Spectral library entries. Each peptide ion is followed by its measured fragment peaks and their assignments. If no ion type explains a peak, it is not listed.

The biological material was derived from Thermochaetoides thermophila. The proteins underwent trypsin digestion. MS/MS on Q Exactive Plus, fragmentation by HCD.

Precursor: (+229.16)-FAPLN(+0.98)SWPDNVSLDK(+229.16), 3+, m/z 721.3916
120.0804	34	imm. F
159.0912	47	imm. W
213.0865	13	int(PD)
230.1696	43	tag ion
327.1287	33	int(PDN)
376.2746	80	y1
377.2370	9	b1
426.1967	11	int(PDNV)
448.2745	35	b2
491.3008	41	y2
545.3283	5	b3
558.8076	6	y8++
604.3857	40	y3
658.4129	16	b4
673.4070	5	y4-H2O
691.4175	100	y4
773.4387	29	b5
790.4845	12	y5
832.4769	8	a6
842.4576	28	b6-H2O
860.4694	54	b6
904.5267	18	y6
1018.5579	20	a7
1028.5367	14	b7-H2O
1046.5502	48	b7
1116.6073	23	y8
Posterior probability: 0.99

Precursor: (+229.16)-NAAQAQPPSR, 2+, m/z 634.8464
175.1186	31	y1
230.1692	37	tag ion
342.1751	11	y3-NH3
344.2121	37	b1
359.2037	8	y3
387.2540	10	a2
415.2486	23	b2
439.2289	51	y4-NH3
456.2537	36	y4
486.2852	20	b3
584.3137	9	y5
614.3432	38	b4
625.8416	23	precursor-H2O++
626.3392	33	precursor-NH3++
655.3538	13	y6
685.3833	26	b5
783.4077	10	y7
785.4456	15	a6
813.4407	100	b6
854.4466	29	y8
925.4796	30	y9
Posterior probability: 0.99

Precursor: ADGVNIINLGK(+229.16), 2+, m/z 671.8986
157.0968	3	int(GV)
187.0710	4	b2
200.1389	11	int(NI-CO)
214.1183	3	int(VN)
228.1337	15	int(NI)
230.1697	15	tag ion
244.0921	17	b3
271.1392	9	int(GVN)
272.1232	5	int(DGV)
315.1653	13	a4
325.1494	3	b4-H2O
341.2172	5	int(NII)
343.1602	7	b4
376.2746	17	y1
384.2237	5	int(GVNI)
386.1664	5	int(DGVN)
433.2960	74	y2
439.1927	2	b5-H2O
440.1759	11	b5-NH3
457.2031	13	b5
542.2900	9	a6
546.3802	36	y3
552.2761	3	b6-H2O
553.2596	7	b6-NH3
570.2875	15	b6
643.3965	9	y4-NH3
660.4232	100	y4
666.3450	2	b7-NH3
756.4802	6	y5-NH3
773.5070	97	y5
886.5908	17	y6
983.6096	3	y7-NH3
1000.6342	22	y7
Posterior probability: 0.99